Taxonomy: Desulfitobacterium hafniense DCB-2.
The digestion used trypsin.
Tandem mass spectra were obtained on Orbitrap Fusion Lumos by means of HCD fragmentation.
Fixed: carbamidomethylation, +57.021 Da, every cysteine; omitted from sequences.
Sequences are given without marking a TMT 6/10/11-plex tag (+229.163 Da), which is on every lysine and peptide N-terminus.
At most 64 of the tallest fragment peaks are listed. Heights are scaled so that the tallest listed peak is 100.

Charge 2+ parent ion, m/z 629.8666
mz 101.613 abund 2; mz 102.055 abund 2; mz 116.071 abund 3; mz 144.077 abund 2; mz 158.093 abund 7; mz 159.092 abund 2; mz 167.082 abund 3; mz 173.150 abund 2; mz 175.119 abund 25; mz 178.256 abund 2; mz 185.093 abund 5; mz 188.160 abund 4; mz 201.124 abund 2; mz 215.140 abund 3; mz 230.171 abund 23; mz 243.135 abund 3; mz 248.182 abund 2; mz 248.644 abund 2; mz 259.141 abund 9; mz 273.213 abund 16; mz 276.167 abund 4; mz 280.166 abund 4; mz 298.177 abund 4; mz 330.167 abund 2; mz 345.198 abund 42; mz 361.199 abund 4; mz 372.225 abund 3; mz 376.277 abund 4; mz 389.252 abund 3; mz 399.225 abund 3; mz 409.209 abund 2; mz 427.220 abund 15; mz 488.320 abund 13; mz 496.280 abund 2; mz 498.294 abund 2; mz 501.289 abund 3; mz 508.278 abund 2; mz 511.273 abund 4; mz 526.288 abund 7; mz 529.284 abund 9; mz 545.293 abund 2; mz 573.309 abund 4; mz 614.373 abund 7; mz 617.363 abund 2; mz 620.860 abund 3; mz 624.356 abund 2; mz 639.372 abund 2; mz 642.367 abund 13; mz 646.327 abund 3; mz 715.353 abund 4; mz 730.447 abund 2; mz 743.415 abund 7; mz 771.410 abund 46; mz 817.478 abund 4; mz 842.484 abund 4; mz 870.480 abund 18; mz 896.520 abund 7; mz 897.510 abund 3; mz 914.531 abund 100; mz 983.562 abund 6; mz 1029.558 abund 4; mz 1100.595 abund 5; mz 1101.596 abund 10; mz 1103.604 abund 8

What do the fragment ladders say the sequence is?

Charge 2+ and m/z 629.8666 put the neutral mass of the precursor at 1257.719 Da.

With water plus a proton (19.018) as the starting point, the y ladder from the C-terminus reads:
y1 175.119: +156.101 = R
y2 276.167: +101.048 = T
y3 389.252: +113.085 = L/I
y4 488.320: +99.068 = V
y5 617.363: +129.043 = E
y6 730.447: +113.084 = L/I
y7 817.478: +87.031 = S
y8 914.531: +97.053 = P
Difference between MH+ and the last y ion: 344.19 = D with the terminal +229.16

Here is the b series, read from the N-terminus and starting from a proton (1.007):
b1 345.198: +344.191 = D with the terminal +229.16
b3 529.284: +184.086 = a gap that could be P + S
b4 642.367: +113.083 = L/I
b5 771.410: +129.043 = E
b6 870.480: +99.070 = V
b7 983.562: +113.082 = L/I
From the last b ion to the whole peptide (MH+, less water): 257.15 = a gap that could be R + T

With a calculated mass of 1257.713 Da, DPSLEVLTR is the matched peptide. Note that the steps do not separate L from I.

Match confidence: very high, 99%
Fragment assignments: immonium E 102.055, y1-NH3 158.093, internal PS-H2O 167.082, y1 175.119, internal PS 185.093, internal SL 201.124, internal LT 215.140, whole tag 230.171, internal LE 243.135, y2-NH3 259.141, y2 276.167, internal PSL-H2O 280.166, internal PSL 298.177, internal SLE 330.167, b1 345.198, y3-NH3 372.225, y3 389.252, internal PSLE 427.220, y4 488.320, a3 501.289, b3-H2O 511.273, internal PSLEV 526.288, b3 529.284, a4 614.373, y5 617.363, precursor-H2O^2 620.860, b4-H2O 624.356, internal PSLEVL 639.372, b4 642.367, y6 730.447, a5 743.415, b5 771.410, y7 817.478, a6 842.484, b6 870.480, y8-H2O 896.520, y8-NH3 897.510, y8 914.531, b7 983.562